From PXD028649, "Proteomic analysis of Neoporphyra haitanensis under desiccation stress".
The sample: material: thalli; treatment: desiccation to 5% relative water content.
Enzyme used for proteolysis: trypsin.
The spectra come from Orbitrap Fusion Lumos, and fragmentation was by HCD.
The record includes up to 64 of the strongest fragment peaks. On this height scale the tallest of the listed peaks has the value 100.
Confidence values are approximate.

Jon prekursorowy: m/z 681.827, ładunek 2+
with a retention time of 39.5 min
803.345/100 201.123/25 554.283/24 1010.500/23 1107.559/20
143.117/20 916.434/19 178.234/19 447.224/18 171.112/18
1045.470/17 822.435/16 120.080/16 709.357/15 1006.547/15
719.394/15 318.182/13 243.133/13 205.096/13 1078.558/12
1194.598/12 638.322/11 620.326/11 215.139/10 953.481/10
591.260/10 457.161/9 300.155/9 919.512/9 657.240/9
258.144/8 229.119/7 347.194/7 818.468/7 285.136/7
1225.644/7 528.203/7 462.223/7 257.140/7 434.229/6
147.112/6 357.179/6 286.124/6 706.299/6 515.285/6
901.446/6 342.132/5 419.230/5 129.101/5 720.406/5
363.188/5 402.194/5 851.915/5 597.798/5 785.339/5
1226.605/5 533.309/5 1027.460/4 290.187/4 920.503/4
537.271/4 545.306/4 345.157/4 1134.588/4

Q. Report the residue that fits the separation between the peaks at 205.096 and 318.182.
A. The distance between the peaks is 113.086, which fits the residue mass of leucine or isoleucine (L/I), 113.084.

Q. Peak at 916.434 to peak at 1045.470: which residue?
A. The peaks are 129.036 apart, matching glutamate (E) with residue mass 129.043.

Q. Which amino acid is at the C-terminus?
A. Lysine (K).

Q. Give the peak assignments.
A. immonium F at 120.080, y1-H2O at 129.101, y1 at 147.112, b2 at 205.096, y2-H2O at 258.144, a3 at 290.187, int GIE at 300.155, b3 at 318.182, int PDE at 342.132, y3 at 347.194, a4 at 419.230, b4 at 447.224, int PDED at 457.161, y4 at 462.223, y5 at 591.260, int PDEDAE at 657.240, y6 at 706.299, y7-H2O at 785.339, y7 at 803.345, b8 at 901.446, y8 at 916.434, y9-H2O at 1027.460, y9 at 1045.470

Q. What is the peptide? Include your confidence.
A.
1) FGIEIPDEDAEK - 0.99

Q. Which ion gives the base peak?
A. m/z 803.345 = y7; the last 7 residues (PDEDAEK), charge 1+.

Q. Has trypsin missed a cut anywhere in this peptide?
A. None.

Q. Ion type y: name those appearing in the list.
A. y1, y3, y4, y5, y6, y7, y8 and y9.

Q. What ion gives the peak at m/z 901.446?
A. The peak at m/z 901.446 is b8: the first 8 residues (FGIEIPDE), charge 1+.